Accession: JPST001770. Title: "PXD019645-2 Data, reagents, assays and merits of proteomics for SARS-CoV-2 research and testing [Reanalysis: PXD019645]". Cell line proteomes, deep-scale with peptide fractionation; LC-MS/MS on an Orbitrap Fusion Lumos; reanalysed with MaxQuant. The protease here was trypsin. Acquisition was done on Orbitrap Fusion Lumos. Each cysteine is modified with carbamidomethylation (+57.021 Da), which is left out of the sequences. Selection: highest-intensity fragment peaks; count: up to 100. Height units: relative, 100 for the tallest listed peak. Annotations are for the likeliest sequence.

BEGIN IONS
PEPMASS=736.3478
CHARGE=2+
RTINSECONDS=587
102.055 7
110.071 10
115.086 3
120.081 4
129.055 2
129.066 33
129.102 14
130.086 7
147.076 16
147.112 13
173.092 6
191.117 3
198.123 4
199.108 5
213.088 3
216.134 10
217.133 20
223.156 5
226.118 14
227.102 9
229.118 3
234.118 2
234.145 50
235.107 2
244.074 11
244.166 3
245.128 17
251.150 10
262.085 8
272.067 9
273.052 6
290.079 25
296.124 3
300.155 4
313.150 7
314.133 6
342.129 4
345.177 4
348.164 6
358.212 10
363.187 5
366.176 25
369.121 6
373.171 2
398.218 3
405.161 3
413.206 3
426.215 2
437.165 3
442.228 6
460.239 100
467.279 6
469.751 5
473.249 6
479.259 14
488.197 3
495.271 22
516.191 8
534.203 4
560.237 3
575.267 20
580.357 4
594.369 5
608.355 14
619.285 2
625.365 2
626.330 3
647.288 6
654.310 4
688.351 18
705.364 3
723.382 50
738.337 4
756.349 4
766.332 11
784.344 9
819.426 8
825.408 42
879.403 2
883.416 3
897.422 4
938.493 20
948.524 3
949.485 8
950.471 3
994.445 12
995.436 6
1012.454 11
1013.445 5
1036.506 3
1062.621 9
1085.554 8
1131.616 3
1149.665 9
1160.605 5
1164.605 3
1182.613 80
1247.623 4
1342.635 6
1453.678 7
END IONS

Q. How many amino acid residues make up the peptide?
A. The peptide is 12 residues long.

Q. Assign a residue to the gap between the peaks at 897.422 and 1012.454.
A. A residue mass of 115.027, that of aspartate (D), matches the observed gap of 115.032.

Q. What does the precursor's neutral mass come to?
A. 1470.681 Da, from (m/z − 1.00728) × 2.

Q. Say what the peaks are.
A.
147.11  y1
234.15  y2
363.19  y3
460.24  y4
575.27  y5
688.35  y6
825.41  y7
413.21  y7++
938.49  y8
469.75  y8++
1085.55  y9
1182.61  y10
1342.64  y11
290.08  b2
534.20  b4
647.29  b5
784.34  b6
897.42  b7
1012.45  b8
129.10  y1-H2O
130.09  y1-NH3
216.13  y2-H2O
345.18  y3-H2O
442.23  y4-H2O
1164.61  y10-H2O
272.07  b2-H2O
369.12  b3-H2O
516.19  b4-H2O
766.33  b6-H2O
994.45  b8-H2O
102.06  a1
262.09  a2
756.35  a6
199.11  internal-PE-CO
213.09  internal-DP
217.13  internal-PF-CO
223.16  internal-LH-CO
227.10  internal-PE
229.12  internal-ID
245.13  internal-PF
251.15  internal-LH
296.12  internal-PES-H2O
314.13  internal-PES
342.13  internal-DPE
358.21  internal-PFL
366.18  internal-HID
398.22  internal-FLH
405.16  internal-CPF
479.26  internal-LHID
495.27  internal-PFLH
608.36  internal-PFLHI
723.38  internal-PFLHID
110.07  imm. H
120.08  imm. F

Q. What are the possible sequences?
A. ECPFLHIDPESK 0.99